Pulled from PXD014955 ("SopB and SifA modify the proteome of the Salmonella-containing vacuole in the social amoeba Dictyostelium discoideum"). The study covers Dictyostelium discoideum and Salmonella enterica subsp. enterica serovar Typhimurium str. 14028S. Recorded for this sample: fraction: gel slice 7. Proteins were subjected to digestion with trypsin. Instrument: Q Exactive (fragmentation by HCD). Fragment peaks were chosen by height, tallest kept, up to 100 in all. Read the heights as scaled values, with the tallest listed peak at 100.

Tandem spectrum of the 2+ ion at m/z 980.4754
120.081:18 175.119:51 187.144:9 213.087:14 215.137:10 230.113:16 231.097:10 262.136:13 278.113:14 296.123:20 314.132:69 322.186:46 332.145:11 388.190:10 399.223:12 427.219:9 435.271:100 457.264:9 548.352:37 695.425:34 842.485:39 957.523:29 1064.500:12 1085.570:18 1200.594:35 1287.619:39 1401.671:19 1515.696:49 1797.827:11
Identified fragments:
* 175.119 = y(1)
* 322.186 = y(2)
* 435.271 = y(3)
* 548.352 = y(4)
* 695.425 = y(5)
* 842.485 = y(6)
* 957.523 = y(7)
* 1085.570 = y(8)
* 1200.594 = y(9)
* 1287.619 = y(10)
* 1401.671 = y(11)
* 1515.696 = y(12)
* 231.097 = b(2)
* 332.145 = b(3)
* 213.087 = b(2)-H2O
* 314.132 = b(3)-H2O
* 427.219 = b(4)-H2O
* 187.144 = int. TL-CO
* 215.137 = int. TL
* 120.081 = imm F
Match: ETTLNNSDQDFFILFR
Reliability: 99%
Alternative assignments: n/a
Modifications: none | Intensity explained: 85% | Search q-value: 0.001